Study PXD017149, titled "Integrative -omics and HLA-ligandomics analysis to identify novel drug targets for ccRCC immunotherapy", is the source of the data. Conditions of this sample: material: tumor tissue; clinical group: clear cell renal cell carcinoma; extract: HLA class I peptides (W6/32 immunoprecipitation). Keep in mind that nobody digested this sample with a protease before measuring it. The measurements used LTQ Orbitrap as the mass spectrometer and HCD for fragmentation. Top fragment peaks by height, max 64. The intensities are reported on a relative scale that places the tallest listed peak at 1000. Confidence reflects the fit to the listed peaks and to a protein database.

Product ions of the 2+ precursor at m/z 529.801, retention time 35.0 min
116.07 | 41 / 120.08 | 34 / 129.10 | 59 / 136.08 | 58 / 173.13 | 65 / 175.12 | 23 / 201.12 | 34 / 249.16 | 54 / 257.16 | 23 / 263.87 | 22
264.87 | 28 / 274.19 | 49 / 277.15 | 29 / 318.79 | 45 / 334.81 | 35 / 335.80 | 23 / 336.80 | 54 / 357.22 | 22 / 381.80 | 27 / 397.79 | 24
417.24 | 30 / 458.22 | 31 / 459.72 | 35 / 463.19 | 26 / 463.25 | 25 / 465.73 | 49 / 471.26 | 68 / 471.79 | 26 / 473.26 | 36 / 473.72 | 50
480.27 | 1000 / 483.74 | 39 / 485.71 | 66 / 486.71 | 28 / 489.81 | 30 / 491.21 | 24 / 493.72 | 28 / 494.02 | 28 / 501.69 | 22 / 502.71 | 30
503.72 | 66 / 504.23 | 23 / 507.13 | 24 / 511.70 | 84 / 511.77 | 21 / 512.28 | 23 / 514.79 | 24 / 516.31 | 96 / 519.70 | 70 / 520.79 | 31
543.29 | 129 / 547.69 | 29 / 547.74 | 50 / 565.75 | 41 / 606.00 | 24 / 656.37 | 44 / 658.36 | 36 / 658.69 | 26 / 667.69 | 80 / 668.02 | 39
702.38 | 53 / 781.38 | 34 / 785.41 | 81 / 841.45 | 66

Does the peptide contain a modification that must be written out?
No reportable modification.

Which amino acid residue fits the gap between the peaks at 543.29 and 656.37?
gap=113.08; residue=leucine or isoleucine (L/I); residue mass=113.08

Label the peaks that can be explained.
a2 = 173.13, b2 = 201.12, y2-NH3 = 257.16, y2 = 274.19, b3 = 357.22, b8++ = 471.26, y4 = 516.31, parent-H2O++ = 520.79, b5 = 543.29, b6 = 656.37, y6 = 702.38, b7 = 785.41, y7-NH3 = 841.45

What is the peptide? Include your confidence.
SLRADIERV
Confidence in the match: confident, 99%